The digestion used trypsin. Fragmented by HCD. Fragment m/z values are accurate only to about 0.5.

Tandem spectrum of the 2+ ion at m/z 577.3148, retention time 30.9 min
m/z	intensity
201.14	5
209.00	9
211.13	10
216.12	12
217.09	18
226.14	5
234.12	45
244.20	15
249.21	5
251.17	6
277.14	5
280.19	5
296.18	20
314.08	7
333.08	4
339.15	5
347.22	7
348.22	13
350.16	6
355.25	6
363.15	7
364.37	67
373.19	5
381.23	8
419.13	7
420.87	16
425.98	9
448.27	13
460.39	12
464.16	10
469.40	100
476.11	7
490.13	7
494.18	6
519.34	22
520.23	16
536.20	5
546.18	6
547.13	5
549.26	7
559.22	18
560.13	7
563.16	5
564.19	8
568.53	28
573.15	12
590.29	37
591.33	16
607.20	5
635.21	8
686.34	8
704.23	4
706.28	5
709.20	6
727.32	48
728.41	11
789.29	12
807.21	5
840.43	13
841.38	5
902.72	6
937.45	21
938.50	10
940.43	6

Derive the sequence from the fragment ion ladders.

The 2+ precursor ion, m/z 577.3148, has neutral mass 1152.615 Da.

y series | from C-terminus | start H2O + H+ (19.018):
y2 234.12: +215.10 = a gap that fits K/Q + S, or N + T (order open)
y3 347.22: +113.10 = L/I
y4 448.27: +101.05 = T
y5 519.34: +71.07 = A
y6 590.29: +70.95 = A
y7 727.32: +137.03 = H
y8 840.43: +113.11 = L/I
y9 937.45: +97.02 = P
Between the last y ion and the whole peptide (MH+): 216.17 = a gap that fits D + T, or E + S (order open)

b fragments, read from the N-terminus, starting with one proton (1.007):
b2 217.09: +216.08 = a gap that fits D + T, or E + S (order open)
b3 314.08: +96.99 = P
b5 564.19: +250.11 = a gap that fits H + L/I, or S + Y (order open)
b6 635.21: +71.02 = A
b7 706.28: +71.07 = A

Together the steps give (216.08 Da)PLHAATL(215.10 Da), with each open stretch written as its mass. L is written for L/I.

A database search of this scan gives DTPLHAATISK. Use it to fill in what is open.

- DT: calculated 216.075, observed 216.08
- SK: calculated 215.127, observed 215.10
Peptide mass: 1152.614 Da (calculated).

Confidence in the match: 99%
Fragment annotation: y2 = 234.12, y3 = 347.22, y4 = 448.27, y5 = 519.34, y6 = 590.29, y7 = 727.32, y7(2+) = 364.37, y8 = 840.43, y8(2+) = 420.87, y9 = 937.45, y9(2+) = 469.40, b2 = 217.09, b3 = 314.08, b5 = 564.19, b6 = 635.21, b7 = 706.28, y2-H2O = 216.12, b5-H2O = 546.18, b8-H2O = 789.29, a5 = 536.20, b3-H2O or y6(2+) = 296.18, prec-H2O(2+) = 568.53, y6 iso1 = 591.33, y7 iso1 = 728.41, y8 iso1 = 841.38, y9 iso1 = 938.50